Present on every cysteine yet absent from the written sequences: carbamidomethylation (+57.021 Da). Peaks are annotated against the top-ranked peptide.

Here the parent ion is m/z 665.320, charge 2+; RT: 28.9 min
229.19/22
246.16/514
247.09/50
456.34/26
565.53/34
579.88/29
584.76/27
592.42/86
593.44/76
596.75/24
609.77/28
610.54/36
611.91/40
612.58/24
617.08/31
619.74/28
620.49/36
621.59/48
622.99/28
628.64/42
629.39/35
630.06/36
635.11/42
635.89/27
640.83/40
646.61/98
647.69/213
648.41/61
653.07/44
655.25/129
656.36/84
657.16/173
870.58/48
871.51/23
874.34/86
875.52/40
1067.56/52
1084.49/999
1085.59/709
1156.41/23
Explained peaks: 246.16: y2 +AR | 874.34: y8 | 456.34: b5 | 870.58: b9 | 1084.49: b11 +VD | 229.19: y2-NH3 | 1067.56: b11-NH3 | 592.42: b7-H2O or y11-H2O²⁺ | 657.16: precursor-NH3²⁺ | 871.51: b9 isotope | 875.52: y8 isotope | 1085.59: b11 isotope
Peptide: GAGNRPGMEVDAR
Assignment confidence: high, 90%
Could also be: none
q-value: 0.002; Source protein: Dihydropyrimidinase-like 3 (Dpysl3, E9PWE8); Position in protein: 74-86; Protein's organism: Mus musculus

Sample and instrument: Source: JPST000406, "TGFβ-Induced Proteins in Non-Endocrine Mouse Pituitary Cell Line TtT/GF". The material is from Mus musculus. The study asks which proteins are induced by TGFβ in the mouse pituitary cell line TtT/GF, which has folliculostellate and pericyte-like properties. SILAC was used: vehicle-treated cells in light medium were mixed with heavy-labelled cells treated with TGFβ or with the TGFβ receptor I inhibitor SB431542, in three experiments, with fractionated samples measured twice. Peptides were generated by digestion with trypsin. Acquisition instrument: LTQ Orbitrap. Fragment masses are of low resolution, good to about 0.5 m/z.